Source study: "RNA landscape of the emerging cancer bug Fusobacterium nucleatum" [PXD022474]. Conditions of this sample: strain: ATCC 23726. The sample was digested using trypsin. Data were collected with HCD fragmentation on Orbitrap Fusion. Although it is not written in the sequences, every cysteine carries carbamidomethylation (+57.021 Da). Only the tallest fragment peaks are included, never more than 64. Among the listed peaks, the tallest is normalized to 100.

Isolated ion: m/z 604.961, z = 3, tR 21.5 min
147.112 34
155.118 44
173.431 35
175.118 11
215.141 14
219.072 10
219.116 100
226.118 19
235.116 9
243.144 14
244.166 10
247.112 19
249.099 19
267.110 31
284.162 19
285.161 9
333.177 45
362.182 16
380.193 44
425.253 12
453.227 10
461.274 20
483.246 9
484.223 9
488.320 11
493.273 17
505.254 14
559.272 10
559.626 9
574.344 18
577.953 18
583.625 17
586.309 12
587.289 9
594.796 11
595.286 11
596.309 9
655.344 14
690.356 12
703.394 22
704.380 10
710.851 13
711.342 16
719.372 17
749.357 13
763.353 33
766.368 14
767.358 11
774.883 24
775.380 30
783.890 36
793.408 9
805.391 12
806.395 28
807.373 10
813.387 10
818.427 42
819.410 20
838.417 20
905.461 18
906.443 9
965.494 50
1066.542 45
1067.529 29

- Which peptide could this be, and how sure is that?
  M(ox)VEENKTFDELKGEK
How sure: near certain
Other possibilities: none in contention

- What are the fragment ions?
  147.11 is y1 +K, 333.18 is y3 +GE, 461.27 is y4 +K, 703.39 is y6 +EL, 818.43 is y7 +D, 965.49 is y8 +F, 483.25 is y8^2, 1066.54 is y9 +T, 719.37 is y12^2 +ENK, 783.89 is y13^2 +E, 247.11 is b2 +M(ox)V, 710.85 is y12-NH3^2, 774.88 is y13-H2O^2, 775.38 is y13-NH3^2, 219.12 is a2, 583.63 is prec-CH4SO^3

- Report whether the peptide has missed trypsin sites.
  missed=2; after K6 and K12.

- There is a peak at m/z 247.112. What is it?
  m/z 247.112 is identified as b2, representing the first 2 residues (MV), charge 1+.

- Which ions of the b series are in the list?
  b2.